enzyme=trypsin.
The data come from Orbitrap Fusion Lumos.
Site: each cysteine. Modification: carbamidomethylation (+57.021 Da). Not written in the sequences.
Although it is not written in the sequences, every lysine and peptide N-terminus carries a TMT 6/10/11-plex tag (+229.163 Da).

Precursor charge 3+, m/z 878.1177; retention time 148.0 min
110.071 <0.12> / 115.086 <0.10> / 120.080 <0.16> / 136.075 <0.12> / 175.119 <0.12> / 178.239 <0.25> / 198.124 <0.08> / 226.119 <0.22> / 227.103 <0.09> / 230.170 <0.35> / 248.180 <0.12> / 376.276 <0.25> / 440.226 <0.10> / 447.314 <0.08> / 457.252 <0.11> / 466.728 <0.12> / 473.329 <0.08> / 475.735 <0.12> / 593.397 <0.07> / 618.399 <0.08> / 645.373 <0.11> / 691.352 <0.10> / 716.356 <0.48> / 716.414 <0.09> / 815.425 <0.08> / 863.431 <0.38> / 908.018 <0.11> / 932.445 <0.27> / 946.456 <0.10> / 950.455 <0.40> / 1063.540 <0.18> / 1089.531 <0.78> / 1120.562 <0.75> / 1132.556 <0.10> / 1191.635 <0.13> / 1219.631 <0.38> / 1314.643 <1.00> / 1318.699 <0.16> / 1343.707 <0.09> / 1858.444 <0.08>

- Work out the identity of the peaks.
  y1 +R 175.119; y4 +PGQ 457.252; y6 +FS 691.352; y10 1089.531; y12 +PQ 1314.643; b5 716.356; b6 +F 863.431; b7 +S 950.455; b8 +L 1063.540; b9 +G 1120.562; b10 +V 1219.631; b11 +V 1318.699; y4-NH3 440.226; b7-H2O 932.445; a10 1191.635; PQ-CO internal 198.124; PQ internal 226.119; PE internal 227.103; immonium F 120.080; cleaved tag 230.170

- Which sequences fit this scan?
  GWAGDFSLGVVPQPEATFSPGQR
Probability: 99%
Other contenders: n/a